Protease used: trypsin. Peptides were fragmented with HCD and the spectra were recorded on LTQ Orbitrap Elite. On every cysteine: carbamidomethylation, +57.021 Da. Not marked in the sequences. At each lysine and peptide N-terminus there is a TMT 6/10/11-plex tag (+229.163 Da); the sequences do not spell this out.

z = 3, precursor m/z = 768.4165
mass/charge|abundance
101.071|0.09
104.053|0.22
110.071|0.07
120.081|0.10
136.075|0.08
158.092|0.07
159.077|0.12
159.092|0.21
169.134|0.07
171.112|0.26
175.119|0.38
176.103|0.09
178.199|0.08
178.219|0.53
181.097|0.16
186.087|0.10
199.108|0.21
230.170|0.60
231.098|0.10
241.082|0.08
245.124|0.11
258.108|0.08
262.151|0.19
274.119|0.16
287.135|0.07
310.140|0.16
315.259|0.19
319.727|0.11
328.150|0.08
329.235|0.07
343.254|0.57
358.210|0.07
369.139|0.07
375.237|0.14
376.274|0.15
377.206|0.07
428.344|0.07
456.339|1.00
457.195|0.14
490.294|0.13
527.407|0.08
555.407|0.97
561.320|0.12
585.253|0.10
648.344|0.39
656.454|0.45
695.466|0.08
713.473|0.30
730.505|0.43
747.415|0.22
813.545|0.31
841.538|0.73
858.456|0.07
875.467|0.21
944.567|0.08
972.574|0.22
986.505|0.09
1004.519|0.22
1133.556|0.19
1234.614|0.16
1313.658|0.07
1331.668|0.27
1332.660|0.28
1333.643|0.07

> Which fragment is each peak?
175.119 y1 +R, 262.151 y2 +S, 375.237 y3 +L, 561.320 y4 +W, 648.344 y5 +S, 747.415 y6 +V, 875.467 y7 +Q, 1004.519 y8 +E, 1133.556 y9 +E, 1234.614 y10 +T, 1331.668 y11 +P, 343.254 b1 +L, 456.339 b2 +L, 555.407 b3 +V, 656.454 b4 +T, 713.473 b5 +G, 841.538 b6 +Q, 972.574 b7 +M, 158.092 y1-NH3, 245.124 y2-NH3, 358.210 y3-NH3, 858.456 y7-NH3, 986.505 y8-H2O, 1313.658 y11-H2O, 695.466 b5-H2O, 315.259 a1, 428.344 a2, 527.407 a3, 813.545 a6, 159.077 TG internal, 171.112 PT-CO internal, 181.097 PT-H2O internal, 186.087 GQ internal, 199.108 PT internal, 231.098 TE internal, 258.108 EQ internal, 274.119 SW internal, 287.135 TGQ internal, 310.140 PTE-H2O internal, 328.150 PTE internal, 457.195 PTEE internal, 585.253 PTEEQ internal, 101.071 imm(Q), 104.053 imm(M), 159.092 imm(W), 230.170 cleaved tag, 1332.660 y11 M+1

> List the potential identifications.
LLVTGQMPTEEQVSWLSR
Probability correct: 0.99

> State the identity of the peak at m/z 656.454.
At m/z 656.454: b4, corresponding to the first 4 residues (LLVT), charge 1+.